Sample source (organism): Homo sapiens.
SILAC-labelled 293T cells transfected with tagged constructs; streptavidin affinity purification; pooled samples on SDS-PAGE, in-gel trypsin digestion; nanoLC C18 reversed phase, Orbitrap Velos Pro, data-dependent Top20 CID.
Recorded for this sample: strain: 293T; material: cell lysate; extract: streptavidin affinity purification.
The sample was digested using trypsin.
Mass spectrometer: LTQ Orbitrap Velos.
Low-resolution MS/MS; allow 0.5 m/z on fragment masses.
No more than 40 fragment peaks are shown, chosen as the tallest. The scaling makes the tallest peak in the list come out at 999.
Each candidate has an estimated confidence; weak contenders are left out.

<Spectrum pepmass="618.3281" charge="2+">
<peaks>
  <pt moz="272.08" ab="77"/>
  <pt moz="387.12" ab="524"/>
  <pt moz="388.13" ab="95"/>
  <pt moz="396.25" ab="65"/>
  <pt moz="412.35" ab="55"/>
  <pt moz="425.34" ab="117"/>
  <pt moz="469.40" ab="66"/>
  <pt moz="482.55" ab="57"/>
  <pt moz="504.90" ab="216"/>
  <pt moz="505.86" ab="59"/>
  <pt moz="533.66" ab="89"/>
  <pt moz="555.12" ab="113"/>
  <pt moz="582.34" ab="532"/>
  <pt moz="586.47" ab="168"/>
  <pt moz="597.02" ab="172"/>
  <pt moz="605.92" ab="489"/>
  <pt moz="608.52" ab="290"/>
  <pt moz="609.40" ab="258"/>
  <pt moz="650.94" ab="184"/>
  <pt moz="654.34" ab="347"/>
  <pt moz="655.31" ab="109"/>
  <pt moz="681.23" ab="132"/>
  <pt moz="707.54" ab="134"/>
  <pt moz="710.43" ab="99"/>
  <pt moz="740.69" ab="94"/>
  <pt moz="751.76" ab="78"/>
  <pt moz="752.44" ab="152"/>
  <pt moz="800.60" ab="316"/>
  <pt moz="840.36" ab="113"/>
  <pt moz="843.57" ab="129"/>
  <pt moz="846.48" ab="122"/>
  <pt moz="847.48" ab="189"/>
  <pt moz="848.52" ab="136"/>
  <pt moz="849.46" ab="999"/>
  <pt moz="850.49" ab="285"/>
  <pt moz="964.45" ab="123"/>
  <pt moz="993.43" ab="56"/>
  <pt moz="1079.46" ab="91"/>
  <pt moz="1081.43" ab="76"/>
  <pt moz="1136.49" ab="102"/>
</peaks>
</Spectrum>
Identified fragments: 396.25 (y3 +QLK(+8)); 582.34 (y4 +W); 752.44 (y6 +AV); 849.46 (y7 +P); 425.34 (y7 2+); 964.45 (y8 +D); 482.55 (y8 2+); 1079.46 (y9 +D); 1136.49 (y10 +G); 272.08 (b3 +VGD); 387.12 (b4 +D); 555.12 (b6 +PA); 654.34 (b7 +V); 840.36 (b8 +W); 1081.43 (b10 +QL); 388.13 (b4 M+1); 655.31 (b7 M+1); 850.49 (y7 M+1)
Peptide call: VGDDPAVWQLK(+8) 99%
Mods: a heavy SILAC label on K11
Chemical formula: C50[13C]6H86N12[15N]2O17
Calculated monoisotopic mass: 1234.6437 Da
Share of listed intensity explained: 53%
Cleavages seen: 9 of 10
Protein: Talin-1 (TLN1, Q9Y490)
Residues: 2105-2115
Taxon: Homo sapiens